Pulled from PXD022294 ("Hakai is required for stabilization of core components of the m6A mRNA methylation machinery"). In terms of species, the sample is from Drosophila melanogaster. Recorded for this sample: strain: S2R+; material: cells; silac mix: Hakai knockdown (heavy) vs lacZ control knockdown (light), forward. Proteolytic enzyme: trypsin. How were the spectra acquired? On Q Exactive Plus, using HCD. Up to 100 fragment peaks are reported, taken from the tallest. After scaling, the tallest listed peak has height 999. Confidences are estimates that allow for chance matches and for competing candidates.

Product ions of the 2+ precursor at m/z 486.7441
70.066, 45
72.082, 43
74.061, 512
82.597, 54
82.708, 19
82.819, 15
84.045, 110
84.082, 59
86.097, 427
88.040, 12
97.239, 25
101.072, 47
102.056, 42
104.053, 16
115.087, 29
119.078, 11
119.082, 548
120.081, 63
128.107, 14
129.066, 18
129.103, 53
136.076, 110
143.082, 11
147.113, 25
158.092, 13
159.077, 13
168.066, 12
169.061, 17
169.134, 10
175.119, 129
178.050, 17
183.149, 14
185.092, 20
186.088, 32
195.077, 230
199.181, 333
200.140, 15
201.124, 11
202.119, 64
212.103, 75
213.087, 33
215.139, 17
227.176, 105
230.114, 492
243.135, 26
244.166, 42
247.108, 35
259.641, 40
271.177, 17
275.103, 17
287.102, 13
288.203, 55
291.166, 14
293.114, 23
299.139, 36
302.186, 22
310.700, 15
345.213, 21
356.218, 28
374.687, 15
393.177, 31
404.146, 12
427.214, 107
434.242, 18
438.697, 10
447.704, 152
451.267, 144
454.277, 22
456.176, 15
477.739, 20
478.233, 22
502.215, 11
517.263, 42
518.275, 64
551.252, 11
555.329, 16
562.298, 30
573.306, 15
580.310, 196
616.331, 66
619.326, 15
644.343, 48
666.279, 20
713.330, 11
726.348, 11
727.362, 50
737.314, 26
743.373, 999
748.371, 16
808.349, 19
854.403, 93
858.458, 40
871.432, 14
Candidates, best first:
#1 TQYEYLR | 99%
Mods: none
Calculated mass: 971.4712 Da
Mass error: +2.5 ppm
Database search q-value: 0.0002
Protein: Sorting nexin 6, isoform B (Snx6, M9NDI3)
Protein positions: 439-445
Taxon: Drosophila melanogaster
Neutral mass: 971.474 Da
Annotated peaks: a1 = 74.06; imm. E-H2O = 84.05; imm. L/I = 86.10; imm. Q = 101.07; imm. E = 102.06; imm. Y = 136.08; y1-NH3 = 158.09; y1 = 175.12; a2 = 202.12; b2-H2O = 212.10; b2-NH3 = 213.09; b2 = 230.11; y2-NH3 = 271.18; int. YE-H2O = 275.10; y2 = 288.20; int. YE = 293.11; b3 = 393.18; y6-H2O(2+) = 427.21; y3-NH3 = 434.24; y3 = 451.27; int. YEY = 456.18; parent-H2O(2+) = 477.74; parent-NH3(2+) = 478.23; y4-H2O = 562.30; y4 = 580.31; y5-NH3 = 726.35; y5 = 743.37; y6-NH3 = 854.40; y6 = 871.43